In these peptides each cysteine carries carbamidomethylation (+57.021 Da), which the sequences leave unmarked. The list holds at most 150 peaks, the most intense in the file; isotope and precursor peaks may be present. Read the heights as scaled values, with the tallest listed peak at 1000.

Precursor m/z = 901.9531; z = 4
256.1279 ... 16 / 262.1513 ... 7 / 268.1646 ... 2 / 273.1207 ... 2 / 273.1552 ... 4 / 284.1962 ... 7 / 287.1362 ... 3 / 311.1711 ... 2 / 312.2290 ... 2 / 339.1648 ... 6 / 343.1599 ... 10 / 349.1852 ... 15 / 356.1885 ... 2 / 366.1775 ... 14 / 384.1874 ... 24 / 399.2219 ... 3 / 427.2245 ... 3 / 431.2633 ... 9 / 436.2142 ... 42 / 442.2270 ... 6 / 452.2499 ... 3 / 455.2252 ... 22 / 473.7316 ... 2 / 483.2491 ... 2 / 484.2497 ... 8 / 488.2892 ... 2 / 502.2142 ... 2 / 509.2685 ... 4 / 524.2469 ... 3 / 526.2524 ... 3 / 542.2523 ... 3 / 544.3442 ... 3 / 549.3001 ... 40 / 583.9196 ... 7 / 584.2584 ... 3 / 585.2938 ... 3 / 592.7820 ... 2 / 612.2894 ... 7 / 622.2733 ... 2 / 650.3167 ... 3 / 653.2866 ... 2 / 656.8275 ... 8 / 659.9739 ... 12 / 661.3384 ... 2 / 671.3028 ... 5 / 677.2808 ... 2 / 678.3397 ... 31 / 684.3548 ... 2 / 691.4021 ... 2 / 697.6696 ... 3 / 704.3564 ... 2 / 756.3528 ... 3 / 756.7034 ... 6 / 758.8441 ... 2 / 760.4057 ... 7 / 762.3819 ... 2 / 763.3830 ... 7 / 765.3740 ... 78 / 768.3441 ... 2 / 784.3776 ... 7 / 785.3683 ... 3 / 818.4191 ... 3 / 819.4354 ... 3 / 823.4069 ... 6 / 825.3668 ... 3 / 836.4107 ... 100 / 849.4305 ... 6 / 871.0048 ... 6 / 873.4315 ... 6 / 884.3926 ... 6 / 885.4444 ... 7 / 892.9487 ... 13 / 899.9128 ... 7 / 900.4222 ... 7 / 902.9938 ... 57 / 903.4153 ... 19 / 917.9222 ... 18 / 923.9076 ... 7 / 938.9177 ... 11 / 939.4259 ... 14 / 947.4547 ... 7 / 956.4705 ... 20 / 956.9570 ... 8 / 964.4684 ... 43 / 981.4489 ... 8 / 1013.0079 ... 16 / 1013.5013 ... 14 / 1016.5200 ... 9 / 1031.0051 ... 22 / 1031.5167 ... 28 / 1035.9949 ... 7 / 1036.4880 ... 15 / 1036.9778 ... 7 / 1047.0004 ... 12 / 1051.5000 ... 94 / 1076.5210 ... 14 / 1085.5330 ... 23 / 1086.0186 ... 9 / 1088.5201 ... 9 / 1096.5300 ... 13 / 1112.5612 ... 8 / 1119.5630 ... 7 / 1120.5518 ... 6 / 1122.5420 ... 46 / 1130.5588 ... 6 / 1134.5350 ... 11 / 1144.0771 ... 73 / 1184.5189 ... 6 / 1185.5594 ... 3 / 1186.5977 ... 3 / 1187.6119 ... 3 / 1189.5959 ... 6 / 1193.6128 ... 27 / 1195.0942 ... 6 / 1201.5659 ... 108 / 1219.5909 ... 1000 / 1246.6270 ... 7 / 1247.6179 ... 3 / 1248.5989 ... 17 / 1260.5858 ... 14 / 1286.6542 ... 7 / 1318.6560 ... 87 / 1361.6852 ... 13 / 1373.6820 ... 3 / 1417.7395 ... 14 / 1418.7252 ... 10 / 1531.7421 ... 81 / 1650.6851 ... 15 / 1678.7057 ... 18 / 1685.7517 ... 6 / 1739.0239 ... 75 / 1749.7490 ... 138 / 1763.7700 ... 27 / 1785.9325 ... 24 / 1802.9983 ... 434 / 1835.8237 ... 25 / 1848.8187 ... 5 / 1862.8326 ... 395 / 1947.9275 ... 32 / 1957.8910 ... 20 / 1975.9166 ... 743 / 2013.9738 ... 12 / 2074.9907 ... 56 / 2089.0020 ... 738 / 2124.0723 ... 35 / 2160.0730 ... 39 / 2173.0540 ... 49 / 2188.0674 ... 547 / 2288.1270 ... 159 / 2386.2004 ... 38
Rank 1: IVDDSM[Oxidation]IGEHAQHNDAILLVVVPASQASEISSSR, 0.99
Error: -0.2 ppm; Matched intensity: 72%; Bond coverage: 20 of 33; Order not fixed by the main ion series: I1-M6, I7-A11, Q12-D15, S33-R34
What each peak is:
262.15,y2 +SR
349.19,y3 +S
436.21,y4 +S
549.30,y5 +I
678.34,y6 +E
765.37,y7 +S
836.41,y8 +A
964.47,y9 +Q
1051.50,y10 +S
526.25,y10(2+)
1122.54,y11 +A
1219.59,y12 +P
1318.66,y13 +V
1417.74,y14 +V
677.28,b6
1184.52,b11
1678.71,b15
1749.75,b16 +A
583.92,b16(3+)
1862.83,b17 +I
1975.92,b18 +L
2089.00,b19 +L
2188.07,b20 +V
1144.08,b21(2+) +V
2386.20,b22 +V
1193.61,b22(2+)
473.73,y9-H2O(2+)
1685.75,b16-CH4SO
1957.89,b18-H2O
1035.99,b19-H2O(2+)
1036.49,b19-NH3(2+)
2124.07,b20-CH4SO
1085.53,b20-H2O(2+)
1086.02,b20-NH3(2+)
1947.93,a18
2160.07,a20
256.13,internal PAS
268.16,internal VPA
287.14,internal ASQ
312.23,internal LVV
384.19,internal PASQ
455.23,internal PASQA
584.26,b16(3+) isotope

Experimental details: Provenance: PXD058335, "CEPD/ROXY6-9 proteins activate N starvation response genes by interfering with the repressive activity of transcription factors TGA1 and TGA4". The sample comes from Arabidopsis thaliana. The sample: strain: Col-0; material: root; treatment: biotin 150 µM, 1 h; extract: streptavidin pull-down of biotinylated proteins. Protein cleavage by trypsin. Recorded on Q Exactive HF. Processing: isotope clusters collapsed and converted to charge 1; other peaks left as measured.